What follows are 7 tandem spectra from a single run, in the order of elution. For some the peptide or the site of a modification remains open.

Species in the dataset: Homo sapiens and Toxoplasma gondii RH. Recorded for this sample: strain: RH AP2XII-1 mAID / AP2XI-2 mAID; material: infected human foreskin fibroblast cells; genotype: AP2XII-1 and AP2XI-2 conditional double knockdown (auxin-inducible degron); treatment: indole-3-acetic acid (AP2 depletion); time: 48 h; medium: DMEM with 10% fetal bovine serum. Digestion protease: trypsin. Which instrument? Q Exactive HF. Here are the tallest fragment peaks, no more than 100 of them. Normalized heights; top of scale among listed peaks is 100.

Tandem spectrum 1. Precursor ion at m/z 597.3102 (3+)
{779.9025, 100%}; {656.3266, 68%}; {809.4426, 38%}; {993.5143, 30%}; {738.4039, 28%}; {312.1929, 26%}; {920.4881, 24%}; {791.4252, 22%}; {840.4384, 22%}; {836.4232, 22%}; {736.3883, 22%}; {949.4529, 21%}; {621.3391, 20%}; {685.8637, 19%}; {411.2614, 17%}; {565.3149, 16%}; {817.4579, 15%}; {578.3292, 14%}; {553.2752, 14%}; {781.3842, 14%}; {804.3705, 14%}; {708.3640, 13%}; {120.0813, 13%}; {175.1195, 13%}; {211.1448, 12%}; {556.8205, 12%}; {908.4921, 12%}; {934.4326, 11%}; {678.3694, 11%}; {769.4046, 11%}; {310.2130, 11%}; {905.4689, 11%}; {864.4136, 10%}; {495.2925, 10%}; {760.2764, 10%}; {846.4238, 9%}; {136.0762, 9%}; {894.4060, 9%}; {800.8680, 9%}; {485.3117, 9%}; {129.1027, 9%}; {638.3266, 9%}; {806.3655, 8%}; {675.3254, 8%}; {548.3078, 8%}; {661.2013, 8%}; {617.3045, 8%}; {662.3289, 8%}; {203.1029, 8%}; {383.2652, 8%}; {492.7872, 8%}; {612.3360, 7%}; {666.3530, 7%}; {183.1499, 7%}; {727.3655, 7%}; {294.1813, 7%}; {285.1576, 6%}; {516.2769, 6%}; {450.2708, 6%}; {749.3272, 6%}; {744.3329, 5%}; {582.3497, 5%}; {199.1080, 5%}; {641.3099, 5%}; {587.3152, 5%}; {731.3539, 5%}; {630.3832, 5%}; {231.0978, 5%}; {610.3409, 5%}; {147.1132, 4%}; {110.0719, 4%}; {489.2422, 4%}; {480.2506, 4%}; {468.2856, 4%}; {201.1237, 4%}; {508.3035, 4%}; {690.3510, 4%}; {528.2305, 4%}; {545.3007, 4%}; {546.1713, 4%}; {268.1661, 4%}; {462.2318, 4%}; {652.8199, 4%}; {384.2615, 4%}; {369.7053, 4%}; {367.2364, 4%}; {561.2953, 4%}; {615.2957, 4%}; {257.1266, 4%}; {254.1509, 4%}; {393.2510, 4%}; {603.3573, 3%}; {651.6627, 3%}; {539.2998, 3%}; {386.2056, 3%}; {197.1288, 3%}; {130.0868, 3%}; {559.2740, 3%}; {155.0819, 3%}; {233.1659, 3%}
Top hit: HASGTVLDTVAGGGHLAAR
Probability: 70%
Other possibilities: none close
What each peak is:
- 110.07: immonium H
- 175.12: y1
- 369.71: y8++
- 553.28: b6
- 610.34: y13-H2O++
- 666.35: b7
- 738.40: y8
- 781.38: b8
- 791.43: y17++
- 809.44: y9
- 864.41: b9-H2O

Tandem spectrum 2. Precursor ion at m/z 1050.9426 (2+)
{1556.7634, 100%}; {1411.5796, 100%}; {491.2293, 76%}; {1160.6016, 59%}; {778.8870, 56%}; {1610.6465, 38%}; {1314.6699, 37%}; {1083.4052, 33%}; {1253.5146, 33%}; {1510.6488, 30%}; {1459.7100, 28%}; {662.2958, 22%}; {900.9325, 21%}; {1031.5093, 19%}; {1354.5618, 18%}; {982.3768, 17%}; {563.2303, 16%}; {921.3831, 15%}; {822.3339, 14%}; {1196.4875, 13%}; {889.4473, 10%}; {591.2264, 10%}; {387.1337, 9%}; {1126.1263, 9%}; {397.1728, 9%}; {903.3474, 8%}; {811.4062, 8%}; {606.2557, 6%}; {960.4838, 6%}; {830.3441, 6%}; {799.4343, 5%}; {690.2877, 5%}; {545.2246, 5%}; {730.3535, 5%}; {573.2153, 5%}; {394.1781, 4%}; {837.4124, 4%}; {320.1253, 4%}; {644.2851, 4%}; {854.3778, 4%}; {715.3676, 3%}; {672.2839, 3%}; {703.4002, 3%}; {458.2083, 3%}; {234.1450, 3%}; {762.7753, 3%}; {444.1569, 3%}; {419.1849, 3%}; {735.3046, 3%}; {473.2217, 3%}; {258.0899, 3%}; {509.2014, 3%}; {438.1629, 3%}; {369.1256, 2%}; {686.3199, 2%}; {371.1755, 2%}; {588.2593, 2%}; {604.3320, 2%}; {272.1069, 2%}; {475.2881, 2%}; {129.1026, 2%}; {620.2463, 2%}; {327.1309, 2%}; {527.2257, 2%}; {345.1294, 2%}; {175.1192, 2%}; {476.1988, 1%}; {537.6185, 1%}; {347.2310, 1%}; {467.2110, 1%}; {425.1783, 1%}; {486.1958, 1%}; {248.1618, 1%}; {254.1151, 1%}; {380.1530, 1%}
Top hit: C[+39.9949]KDGFVGTGLTC[+57.0215]SEDPC[+57.0215]SK
Probability: 75%
Other possibilities: none close
What each peak is:
- 129.10: y1-H2O
- 234.15: y2
- 258.09: int PC[+57.0215]
- 272.11: b2
- 320.13: int DGF
- 369.13: b3-H2O
- 387.13: b3
- 394.18: y3
- 444.16: b4
- 473.22: y4-H2O
- 491.23: y4
- 563.23: a5
- 573.22: b5-H2O
- 591.23: b5
- 606.26: y5
- 662.30: a6
- 672.28: b6-H2O
- 690.29: b6
- 735.30: y6
- 822.33: y7
- 830.34: b8-H2O
- 982.38: y8
- 1083.41: y9
- 1196.49: y10
- 1253.51: y11
- 1354.56: y12
- 1411.58: y13
- 1510.65: y14
- 1610.65: b15

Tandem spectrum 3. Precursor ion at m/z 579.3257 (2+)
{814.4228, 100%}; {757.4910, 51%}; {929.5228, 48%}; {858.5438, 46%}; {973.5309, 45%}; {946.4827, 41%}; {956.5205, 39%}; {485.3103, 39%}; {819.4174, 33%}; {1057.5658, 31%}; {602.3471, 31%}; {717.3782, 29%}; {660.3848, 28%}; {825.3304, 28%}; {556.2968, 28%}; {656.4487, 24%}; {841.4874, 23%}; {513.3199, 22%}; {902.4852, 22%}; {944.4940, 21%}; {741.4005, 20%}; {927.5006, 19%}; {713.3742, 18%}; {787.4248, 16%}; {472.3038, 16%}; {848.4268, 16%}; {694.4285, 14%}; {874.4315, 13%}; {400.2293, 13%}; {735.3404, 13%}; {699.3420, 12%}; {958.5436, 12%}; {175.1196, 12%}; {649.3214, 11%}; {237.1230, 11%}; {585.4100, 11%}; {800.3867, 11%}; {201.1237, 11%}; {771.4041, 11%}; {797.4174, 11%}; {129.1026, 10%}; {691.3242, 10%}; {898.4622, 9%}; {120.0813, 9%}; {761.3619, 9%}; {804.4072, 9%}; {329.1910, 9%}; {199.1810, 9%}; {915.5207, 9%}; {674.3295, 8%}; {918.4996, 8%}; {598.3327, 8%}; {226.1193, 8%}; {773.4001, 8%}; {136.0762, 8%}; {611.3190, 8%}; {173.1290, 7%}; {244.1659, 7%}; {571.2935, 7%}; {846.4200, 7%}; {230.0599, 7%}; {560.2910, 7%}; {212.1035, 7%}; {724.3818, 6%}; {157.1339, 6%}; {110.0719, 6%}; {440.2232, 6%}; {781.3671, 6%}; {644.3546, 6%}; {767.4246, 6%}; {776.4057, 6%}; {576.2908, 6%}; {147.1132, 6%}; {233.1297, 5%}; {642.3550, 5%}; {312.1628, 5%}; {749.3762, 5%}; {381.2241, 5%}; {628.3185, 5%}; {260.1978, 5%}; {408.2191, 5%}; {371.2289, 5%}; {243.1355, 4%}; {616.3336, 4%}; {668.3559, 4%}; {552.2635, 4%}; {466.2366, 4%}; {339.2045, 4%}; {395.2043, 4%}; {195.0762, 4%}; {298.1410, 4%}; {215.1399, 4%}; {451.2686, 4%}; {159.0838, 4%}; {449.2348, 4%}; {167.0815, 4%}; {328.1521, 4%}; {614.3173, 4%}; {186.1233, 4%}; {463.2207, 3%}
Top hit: VTDFSLLHPK selected as M+1
Probability: 85%
Other possibilities: none close
Share of listed intensity explained: 13%
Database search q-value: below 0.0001
Source protein: RNA recognition motif-containing protein (BN1205_071140, V4Z8R4)
Taxon: Toxoplasma gondii
What each peak is:
- 110.07: immonium H
- 120.08: immonium F
- 129.10: y1-H2O
- 147.11: y1
- 173.13: a2
- 201.12: b2
- 244.17: y2
- 298.14: b3-H2O
- 339.20: y6-NH3++
- 381.22: y3
- 463.22: b4
- 694.43: y6
- 841.49: y7
- 956.52: y8
- 1057.57: y9

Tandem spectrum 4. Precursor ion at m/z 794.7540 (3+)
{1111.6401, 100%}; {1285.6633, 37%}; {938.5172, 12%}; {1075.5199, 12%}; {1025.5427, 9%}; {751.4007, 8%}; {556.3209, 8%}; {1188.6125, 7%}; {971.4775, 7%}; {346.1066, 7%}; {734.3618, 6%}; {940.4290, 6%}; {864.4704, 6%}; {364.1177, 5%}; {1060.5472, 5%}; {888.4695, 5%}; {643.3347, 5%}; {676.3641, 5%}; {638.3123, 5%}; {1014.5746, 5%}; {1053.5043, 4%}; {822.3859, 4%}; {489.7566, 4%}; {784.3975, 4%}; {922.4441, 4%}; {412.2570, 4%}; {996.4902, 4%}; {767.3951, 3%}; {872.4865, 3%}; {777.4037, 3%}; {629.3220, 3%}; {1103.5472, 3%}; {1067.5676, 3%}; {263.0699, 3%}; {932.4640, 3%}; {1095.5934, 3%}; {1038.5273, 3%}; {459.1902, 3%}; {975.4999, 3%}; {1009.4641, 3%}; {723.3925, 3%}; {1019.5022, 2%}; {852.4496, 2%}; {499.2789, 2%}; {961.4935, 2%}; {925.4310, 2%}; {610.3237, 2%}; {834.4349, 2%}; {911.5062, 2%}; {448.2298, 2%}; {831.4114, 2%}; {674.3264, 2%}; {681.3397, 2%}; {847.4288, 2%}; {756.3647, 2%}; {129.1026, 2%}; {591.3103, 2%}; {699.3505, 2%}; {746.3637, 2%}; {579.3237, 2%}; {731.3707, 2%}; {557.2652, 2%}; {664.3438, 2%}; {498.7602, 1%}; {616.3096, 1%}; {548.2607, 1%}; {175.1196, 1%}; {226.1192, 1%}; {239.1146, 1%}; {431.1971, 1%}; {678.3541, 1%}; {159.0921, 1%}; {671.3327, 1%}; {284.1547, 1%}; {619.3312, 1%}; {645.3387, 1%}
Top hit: DKGGISVTHTVPLNNIDEETIK selected as M+2
Probability: 90%
Other possibilities: none close
Share of listed intensity explained: 24%
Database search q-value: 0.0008
Source protein: Developmentally-regulated GTP-binding protein 1 (BN1205_104020, B9PNY3)
Taxon: Toxoplasma gondii
What each peak is:
- 129.10: y1-H2O
- 226.12: b2-H2O
- 448.23: b9++
- 489.76: b10-H2O++
- 498.76: b10++
- 619.33: y5
- 643.33: y11++
- 734.36: y6
- 767.40: b15++
- 847.43: y7
- 961.49: y8
- 1060.55: y20-NH3++
- 1075.52: y9
- 1095.59: b11
- 1188.61: y10
- 1285.66: y11

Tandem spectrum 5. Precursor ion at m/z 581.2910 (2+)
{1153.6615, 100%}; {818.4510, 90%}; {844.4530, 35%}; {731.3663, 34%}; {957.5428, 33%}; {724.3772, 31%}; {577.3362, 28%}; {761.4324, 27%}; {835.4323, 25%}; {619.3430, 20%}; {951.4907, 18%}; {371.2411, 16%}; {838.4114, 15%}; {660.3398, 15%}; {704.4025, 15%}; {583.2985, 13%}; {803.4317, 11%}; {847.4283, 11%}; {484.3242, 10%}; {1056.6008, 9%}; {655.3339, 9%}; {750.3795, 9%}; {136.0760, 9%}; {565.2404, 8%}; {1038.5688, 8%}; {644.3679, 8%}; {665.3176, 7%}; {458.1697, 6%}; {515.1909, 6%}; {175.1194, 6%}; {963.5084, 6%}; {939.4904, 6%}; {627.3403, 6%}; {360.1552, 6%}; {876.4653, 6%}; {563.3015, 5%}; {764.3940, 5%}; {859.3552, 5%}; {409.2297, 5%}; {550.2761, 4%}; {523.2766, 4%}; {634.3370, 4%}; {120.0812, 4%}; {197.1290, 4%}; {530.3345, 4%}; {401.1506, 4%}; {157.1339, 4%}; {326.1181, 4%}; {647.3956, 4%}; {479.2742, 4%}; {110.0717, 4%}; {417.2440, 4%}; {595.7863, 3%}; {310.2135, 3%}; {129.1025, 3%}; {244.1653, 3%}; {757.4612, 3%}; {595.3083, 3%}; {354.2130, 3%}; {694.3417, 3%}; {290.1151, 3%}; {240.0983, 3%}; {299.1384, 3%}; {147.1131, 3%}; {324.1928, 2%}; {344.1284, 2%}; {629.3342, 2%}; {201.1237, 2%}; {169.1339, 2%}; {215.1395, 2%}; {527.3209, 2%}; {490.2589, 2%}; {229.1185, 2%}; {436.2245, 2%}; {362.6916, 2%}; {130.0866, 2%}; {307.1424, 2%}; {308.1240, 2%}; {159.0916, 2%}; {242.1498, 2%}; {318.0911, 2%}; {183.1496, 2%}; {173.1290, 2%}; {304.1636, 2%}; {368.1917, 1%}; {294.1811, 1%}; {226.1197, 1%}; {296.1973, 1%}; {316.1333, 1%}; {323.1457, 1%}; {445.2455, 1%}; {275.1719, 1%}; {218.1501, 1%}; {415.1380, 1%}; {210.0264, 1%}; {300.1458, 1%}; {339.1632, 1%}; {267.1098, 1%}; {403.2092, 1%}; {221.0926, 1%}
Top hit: C[+39.9949]TVGGGYLPVR
Probability: 70%
Other possibilities: none close
What each peak is:
- 136.08: immonium Y
- 175.12: y1
- 310.21: int LPV
- 316.13: a3
- 324.19: y5++
- 326.12: b3-H2O
- 344.13: b3
- 354.21: y3-NH3
- 371.24: y3
- 401.15: b4
- 458.17: b5
- 484.32: y4
- 515.19: b6
- 647.40: y5
- 704.40: y6
- 761.43: y7
- 818.45: y8

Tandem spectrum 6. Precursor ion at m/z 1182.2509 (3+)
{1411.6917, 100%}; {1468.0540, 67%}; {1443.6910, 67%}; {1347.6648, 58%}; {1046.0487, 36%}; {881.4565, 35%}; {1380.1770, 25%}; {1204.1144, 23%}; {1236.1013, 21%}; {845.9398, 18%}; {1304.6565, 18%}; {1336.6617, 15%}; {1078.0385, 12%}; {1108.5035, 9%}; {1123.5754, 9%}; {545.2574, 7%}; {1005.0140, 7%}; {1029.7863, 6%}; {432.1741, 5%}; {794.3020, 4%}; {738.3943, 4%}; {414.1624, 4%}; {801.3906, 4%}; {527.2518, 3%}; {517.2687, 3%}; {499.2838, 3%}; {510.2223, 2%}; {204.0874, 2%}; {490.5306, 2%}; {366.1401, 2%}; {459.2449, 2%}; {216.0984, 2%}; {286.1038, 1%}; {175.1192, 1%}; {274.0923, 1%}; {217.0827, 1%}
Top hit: DTSQLLGASSLSNDM[+15.9949]FVASQRPPQGPGAGNLGAGAR selected as M+1
Probability: 90%
Other possibilities: none close
Share of listed intensity explained: 38%
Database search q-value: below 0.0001
What each peak is:
- 175.12: y1
- 216.10: int GAS
- 217.08: b2
- 286.10: b3-H2O
- 414.16: b4-H2O
- 432.17: b4
- 527.25: b5-H2O
- 545.26: b5
- 738.39: y16++
- 845.94: y18++
- 881.46: y19++
- 1046.05: y22-CH4SO++
- 1078.04: y22++
- 1236.10: y25++
- 1443.69: b29++

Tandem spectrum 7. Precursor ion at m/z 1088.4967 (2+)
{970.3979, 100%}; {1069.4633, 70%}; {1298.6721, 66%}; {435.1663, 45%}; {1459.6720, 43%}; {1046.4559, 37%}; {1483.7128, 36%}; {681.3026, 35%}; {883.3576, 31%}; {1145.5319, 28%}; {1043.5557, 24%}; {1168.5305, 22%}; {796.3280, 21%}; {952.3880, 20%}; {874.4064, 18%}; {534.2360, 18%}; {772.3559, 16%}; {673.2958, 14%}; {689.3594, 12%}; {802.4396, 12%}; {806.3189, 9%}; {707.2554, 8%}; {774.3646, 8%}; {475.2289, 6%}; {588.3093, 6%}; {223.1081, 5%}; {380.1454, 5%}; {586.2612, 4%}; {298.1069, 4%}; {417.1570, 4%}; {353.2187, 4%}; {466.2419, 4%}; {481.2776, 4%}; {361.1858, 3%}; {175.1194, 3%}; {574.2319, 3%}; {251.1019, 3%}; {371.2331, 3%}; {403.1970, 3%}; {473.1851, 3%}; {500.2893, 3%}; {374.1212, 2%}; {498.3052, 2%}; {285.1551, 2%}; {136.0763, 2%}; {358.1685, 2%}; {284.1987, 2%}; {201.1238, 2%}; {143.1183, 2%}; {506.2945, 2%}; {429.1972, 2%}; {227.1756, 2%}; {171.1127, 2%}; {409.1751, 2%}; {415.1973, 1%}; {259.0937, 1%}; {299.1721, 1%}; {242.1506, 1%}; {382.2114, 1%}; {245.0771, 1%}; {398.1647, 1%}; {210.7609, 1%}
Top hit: GIISYTDEEVVSSDFVHC[+47.9847]K
Probability: 60%
Other possibilities: none close
What each peak is:
- 136.08: immonium Y
- 143.12: a2
- 171.11: b2
- 201.12: int IS
- 223.11: int SY-CO
- 227.18: int II
- 245.08: int DE
- 251.10: int SY
- 259.09: int EE
- 284.20: b3
- 298.11: y2
- 353.22: b4-H2O
- 371.23: b4
- 374.12: int DEE
- 380.15: int YTD
- 417.16: y3-H2O
- 435.17: y3
- 473.19: int DEEV
- 534.24: y4
- 681.30: y5
- 796.33: y6
- 883.36: y7
- 952.39: y8-H2O
- 970.40: y8
- 1069.46: y9
- 1168.53: y10